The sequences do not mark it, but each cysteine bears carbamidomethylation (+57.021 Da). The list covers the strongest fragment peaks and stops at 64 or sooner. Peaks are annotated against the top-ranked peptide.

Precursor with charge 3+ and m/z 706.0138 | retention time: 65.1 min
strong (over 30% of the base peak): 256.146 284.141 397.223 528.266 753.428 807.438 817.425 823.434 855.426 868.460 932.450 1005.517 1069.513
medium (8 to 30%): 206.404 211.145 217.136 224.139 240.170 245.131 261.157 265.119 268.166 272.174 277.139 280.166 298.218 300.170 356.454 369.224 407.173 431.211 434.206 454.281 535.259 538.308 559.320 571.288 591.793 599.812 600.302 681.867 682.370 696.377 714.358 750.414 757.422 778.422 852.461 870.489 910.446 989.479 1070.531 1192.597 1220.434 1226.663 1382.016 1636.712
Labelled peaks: y7 817.425, y8 +N(deam) 932.450, y9 +H 1069.513, y9^2+ 535.259, y10^2+ +L 591.793, y14^2+ 855.426, b3 +GYW 407.173, y4-64 454.281, y7-64 753.428, y9-64 1005.517, y14-64^2+ 823.434
Peptide: GYWPWLMLHN(deam)GIEM(ox)PVR, likely

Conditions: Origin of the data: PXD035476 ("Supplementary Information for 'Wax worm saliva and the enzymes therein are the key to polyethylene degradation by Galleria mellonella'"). Sample: Galleria mellonella. The study asks whether wax worm (Galleria mellonella larva) saliva and its enzymes oxidize and depolymerize polyethylene. Saliva proteins were profiled by shotgun proteomics, and fractions from size exclusion and ion exchange chromatography were analysed to narrow down candidate oxidases. Conditions of this sample: material: saliva; time: larva; medium: beeswax. Enzyme used for proteolysis: trypsin. MS instrument: Q Exactive HF.